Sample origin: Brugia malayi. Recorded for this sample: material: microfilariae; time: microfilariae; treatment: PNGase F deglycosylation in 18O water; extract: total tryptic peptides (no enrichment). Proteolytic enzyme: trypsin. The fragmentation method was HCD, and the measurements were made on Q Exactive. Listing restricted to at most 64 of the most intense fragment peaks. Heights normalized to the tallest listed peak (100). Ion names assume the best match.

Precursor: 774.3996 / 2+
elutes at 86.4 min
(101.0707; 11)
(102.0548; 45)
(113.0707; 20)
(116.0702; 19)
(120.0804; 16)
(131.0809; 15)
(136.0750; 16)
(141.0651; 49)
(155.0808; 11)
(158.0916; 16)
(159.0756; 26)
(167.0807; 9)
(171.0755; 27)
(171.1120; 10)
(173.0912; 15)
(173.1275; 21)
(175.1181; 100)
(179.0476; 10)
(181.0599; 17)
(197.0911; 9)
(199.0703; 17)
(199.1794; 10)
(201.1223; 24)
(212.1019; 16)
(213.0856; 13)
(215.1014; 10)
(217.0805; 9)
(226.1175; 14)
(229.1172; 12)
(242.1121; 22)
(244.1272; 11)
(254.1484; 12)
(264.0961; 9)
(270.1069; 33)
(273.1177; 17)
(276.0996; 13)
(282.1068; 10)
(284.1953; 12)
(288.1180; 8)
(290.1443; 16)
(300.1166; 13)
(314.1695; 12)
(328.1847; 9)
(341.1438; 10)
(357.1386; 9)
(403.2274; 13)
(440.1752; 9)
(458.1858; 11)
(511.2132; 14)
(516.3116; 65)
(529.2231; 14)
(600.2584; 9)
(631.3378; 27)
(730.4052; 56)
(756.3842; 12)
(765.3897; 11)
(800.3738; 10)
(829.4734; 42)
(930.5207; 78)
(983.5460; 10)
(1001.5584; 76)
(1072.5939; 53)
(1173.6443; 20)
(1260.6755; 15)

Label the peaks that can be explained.
E immonium	102.0548
a2+	131.0809
b2-H2O+	141.0651
internal TA-H2O	155.0808
y1-NH3+	158.0916
b2+	159.0756
internal TA	173.0912
internal TV-CO	173.1275
y1+	175.1181
internal ES-H2O	199.0703
internal TV	201.1223
internal VD	215.1014
internal ES	217.0805
internal TAA-H2O	226.1175
internal DL	229.1172
internal TAA	244.1272
b3-H2O+	270.1069
y2-NH3+	273.1177
b3+	288.1180
y2+	290.1443
internal VVD	314.1695
internal VDL	328.1847
b4-H2O+	357.1386
y3+	403.2274
b5-H2O+	458.1858
y4+	516.3116
b6-H2O+	529.2231
b7-H2O+	600.2584
y5+	631.3378
y6+	730.4052
parent-H2O++	765.3897
b9-H2O+	800.3738
y7+	829.4734
y8+	930.5207
y9-H2O+	983.5460
y9+	1001.5584
y10+	1072.5939
y11+	1173.6443
y12+	1260.6755

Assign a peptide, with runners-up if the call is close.
1. GTESTAATVVDLIDR	0.99

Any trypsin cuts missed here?
No.